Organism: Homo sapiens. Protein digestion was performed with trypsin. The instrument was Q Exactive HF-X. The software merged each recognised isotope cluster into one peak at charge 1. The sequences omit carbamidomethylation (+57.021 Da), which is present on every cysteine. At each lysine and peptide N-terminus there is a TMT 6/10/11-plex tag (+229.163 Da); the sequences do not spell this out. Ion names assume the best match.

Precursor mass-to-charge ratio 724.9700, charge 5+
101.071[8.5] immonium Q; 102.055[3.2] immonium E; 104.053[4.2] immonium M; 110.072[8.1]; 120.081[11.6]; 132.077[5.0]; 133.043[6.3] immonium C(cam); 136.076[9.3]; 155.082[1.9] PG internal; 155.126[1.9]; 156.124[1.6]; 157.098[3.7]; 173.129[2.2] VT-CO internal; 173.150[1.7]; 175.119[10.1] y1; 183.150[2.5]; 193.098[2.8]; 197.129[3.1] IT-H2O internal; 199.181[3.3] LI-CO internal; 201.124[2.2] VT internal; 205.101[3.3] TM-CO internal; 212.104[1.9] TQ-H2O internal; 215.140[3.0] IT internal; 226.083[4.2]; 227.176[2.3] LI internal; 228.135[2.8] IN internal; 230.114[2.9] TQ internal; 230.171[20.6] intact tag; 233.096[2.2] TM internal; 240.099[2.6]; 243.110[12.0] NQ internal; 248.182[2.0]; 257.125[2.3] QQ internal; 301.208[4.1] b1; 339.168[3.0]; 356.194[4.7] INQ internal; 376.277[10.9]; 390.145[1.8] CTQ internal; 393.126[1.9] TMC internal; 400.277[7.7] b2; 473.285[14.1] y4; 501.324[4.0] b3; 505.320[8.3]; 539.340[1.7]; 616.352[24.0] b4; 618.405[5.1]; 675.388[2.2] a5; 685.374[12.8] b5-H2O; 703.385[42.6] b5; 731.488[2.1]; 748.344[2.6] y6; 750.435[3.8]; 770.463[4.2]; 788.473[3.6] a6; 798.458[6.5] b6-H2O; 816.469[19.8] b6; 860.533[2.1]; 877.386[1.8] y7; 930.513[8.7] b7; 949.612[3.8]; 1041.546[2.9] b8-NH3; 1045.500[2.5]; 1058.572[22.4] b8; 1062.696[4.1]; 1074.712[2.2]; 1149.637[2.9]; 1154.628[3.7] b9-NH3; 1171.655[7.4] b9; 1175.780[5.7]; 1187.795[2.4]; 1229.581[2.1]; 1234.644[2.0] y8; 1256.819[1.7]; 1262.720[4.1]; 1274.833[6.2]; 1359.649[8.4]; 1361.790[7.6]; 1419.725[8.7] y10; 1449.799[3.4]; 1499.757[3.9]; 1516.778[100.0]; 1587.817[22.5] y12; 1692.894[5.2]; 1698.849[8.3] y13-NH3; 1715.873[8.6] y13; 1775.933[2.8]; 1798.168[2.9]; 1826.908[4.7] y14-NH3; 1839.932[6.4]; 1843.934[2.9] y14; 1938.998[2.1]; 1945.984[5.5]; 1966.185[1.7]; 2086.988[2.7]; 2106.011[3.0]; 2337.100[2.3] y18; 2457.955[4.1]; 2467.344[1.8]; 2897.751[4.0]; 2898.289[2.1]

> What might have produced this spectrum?
AVTDSINQLITMCTQQAPGQKECDNALR [99%]